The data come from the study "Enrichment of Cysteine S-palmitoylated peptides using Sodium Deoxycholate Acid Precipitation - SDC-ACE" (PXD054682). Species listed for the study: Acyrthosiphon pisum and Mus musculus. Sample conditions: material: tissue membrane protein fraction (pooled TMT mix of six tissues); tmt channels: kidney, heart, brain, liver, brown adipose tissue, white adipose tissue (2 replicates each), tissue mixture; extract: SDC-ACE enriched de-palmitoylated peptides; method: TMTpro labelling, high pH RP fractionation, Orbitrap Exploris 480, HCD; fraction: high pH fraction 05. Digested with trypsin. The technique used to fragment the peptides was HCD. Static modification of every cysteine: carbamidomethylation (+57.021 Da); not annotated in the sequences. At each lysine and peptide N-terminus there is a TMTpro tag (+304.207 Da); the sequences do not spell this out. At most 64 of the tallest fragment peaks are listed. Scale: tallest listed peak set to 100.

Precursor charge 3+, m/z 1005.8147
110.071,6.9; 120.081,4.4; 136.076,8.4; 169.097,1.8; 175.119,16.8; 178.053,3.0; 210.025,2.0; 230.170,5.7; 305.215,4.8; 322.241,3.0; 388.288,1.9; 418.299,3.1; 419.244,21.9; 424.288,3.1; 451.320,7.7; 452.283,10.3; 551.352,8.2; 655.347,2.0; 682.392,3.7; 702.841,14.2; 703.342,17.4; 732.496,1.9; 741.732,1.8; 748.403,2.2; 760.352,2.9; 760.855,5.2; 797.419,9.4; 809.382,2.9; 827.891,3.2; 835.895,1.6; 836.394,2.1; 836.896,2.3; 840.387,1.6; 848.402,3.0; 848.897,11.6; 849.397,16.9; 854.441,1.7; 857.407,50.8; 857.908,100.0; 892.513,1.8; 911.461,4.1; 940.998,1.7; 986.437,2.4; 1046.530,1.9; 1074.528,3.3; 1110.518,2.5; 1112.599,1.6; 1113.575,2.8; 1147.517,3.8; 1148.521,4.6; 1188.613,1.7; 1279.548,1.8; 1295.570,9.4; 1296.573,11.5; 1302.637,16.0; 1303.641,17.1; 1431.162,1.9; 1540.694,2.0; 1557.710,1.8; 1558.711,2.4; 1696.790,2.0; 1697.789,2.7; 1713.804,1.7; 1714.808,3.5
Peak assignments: {"175.119": "y1 +R", "419.244": "y3 +LM", "748.403": "y6 +LTD", "702.841": "y11++", "760.352": "y12++ +D", "1713.804": "y14 +PP", "857.407": "y14++", "452.283": "b1 +F", "551.352": "b2 +V", "682.392": "b3 +M", "797.419": "b4 +D", "854.441": "b5 +G", "911.461": "b6 +G", "1074.528": "b7 +Y", "1302.637": "b9 +LD", "1112.599": "y9-H2O", "1113.575": "y9-NH3", "1696.790": "y14-NH3", "848.402": "y14-H2O++", "848.897": "y14-NH3++", "424.288": "a1", "1046.530": "a7", "120.081": "imm. F", "136.076": "imm. Y", "305.215": "whole tag", "703.342": "y11++ M+1", "760.855": "y12++ M+1", "849.397": "y14-NH3++ M+1", "857.908": "y14++ M+1", "1303.641": "b9 M+1", "1697.789": "y14-NH3 M+1"}
Peptide call: FVMDGGYLDPPDNCPERLTDLMR (confidence 0.99)
Error: -1.3 ppm
Matched intensity: 78%
Protein match: Insulin receptor (Insr, P15208)
Precursor neutral mass: 3014.422 Da
Order taken from the database: L8-D9, N13-R17, L18-D20, L21-M22